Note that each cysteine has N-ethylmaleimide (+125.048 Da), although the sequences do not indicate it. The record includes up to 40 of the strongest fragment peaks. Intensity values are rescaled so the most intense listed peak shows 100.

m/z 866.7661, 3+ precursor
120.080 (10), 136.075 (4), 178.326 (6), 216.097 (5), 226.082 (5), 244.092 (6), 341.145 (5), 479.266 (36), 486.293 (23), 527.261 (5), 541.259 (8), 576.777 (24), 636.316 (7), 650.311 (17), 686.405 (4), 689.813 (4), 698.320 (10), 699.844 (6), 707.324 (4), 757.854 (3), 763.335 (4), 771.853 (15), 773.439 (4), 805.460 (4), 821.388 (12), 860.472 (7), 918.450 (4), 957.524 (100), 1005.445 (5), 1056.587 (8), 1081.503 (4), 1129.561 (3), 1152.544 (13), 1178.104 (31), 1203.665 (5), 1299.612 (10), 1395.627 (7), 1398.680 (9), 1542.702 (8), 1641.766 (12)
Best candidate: NEPPTPHPAGYYAFVPSSSLPLEK
Assignment confidence: 0.90
Molecular formula: C121H176N28O36
Calculated monoisotopic mass: 2597.2802 Da
Precursor mass error: -1.4 ppm
Cleavages seen: 9 of 23
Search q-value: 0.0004
Annotated peaks: 486.293 y4, 686.405 y6 +SL, 773.439 y7 +S, 860.472 y8 +S, 957.524 y9 +P, 479.266 y9++, 1056.587 y10 +V, 1203.665 y11 +F, 1178.104 y22++, 244.092 b2 +NE, 341.145 b3 +P, 1395.627 b13, 698.320 b13++, 1542.702 b14 +F, 771.853 b14++, 1641.766 b15 +V, 821.388 b15++, 226.082 b2-H2O, 689.813 b13-NH3++, 763.335 b14-NH3++, 216.097 a2, 120.080 Imm-F, 136.075 Imm-Y

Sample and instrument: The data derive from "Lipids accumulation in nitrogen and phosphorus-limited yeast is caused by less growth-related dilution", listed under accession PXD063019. Organisms in this study: Yarrowia lipolytica and Rhodotorula toruloides. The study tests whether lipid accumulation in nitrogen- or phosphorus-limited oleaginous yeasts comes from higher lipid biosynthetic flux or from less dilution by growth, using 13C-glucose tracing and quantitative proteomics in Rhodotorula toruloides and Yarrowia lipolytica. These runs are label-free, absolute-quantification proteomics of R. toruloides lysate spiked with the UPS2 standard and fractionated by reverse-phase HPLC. Sample details: strain: IFO0880; material: cells; method: label-free data-dependent acquisition, Orbitrap Fusion Lumos. Enzyme used for proteolysis: trypsin. The fragmentation method was HCD.